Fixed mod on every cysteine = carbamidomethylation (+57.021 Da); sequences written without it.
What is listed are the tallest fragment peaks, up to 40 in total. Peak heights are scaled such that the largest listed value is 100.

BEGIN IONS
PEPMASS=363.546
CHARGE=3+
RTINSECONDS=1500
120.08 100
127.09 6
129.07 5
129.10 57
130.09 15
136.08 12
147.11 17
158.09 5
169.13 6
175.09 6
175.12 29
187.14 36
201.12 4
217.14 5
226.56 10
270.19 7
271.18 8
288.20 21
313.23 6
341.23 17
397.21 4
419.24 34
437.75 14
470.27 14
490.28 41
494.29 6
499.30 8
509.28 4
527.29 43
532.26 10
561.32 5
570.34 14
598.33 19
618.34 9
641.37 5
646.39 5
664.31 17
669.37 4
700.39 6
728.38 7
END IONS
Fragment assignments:
147.11: y1 +K
646.39: y5
437.75: y7^2+ +NN
494.29: y8^2+ +L
129.10: y1-H2O
130.09: y1-NH3
728.38: b6-H2O
187.14: a2
532.26: int(NNRF)
120.08: F immonium
Best hit: TLNNRFPVK - 99%
Protein: Family 31 glycosyl hydrolase, alpha-glucosidase (Ferpe_1831, H9UED9)
Location: 681-689
Measured neutral mass: 1087.616 Da
Residues whose order the peaks leave open: R5-V8

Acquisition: The biological source of the sample is Fervidobacterium pennivorans DSM 9078. Sample conditions: strain: DSM 9078; genome: CP003260. Digestion enzyme: trypsin. Data acquired on Orbitrap Exploris 480.